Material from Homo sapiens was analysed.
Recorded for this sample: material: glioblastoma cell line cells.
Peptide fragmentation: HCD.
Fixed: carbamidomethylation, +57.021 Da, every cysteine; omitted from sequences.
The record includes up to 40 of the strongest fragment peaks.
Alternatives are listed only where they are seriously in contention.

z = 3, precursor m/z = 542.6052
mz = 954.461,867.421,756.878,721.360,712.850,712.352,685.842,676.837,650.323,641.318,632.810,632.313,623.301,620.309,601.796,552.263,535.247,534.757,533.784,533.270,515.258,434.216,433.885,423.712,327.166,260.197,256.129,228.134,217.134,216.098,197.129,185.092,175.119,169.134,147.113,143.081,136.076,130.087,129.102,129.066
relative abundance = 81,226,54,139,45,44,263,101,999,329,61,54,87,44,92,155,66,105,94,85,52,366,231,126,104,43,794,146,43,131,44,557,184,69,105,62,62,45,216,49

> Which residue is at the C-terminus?
Arginine, R.

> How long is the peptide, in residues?
It has 15 residues.

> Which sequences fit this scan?
[Acetyl]-AAAAPVAADDDERRR, secure, 99%

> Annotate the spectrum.
y11++ at 650.323, b3 at 256.129, b2 at 185.092, y11-H2O++ at 641.318, y12++ at 685.842, y1 at 175.119, y9++ at 552.263, a3 at 228.134, y13++ at 721.360, y6++ at 423.712, b4 at 327.166, y12-H2O++ at 676.837, y10++ at 601.796, int(PV-CO) at 169.134, int(AA) at 143.081, y14++ at 756.878, y13-NH3++ at 712.850, int(PV) at 197.129, y13-H2O++ at 712.352

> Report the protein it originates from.
Rab GTPase-binding effector protein 2 (RABEP2, Q9H5N1), residues 2 to 16.

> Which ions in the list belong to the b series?
b2, b3 and b4.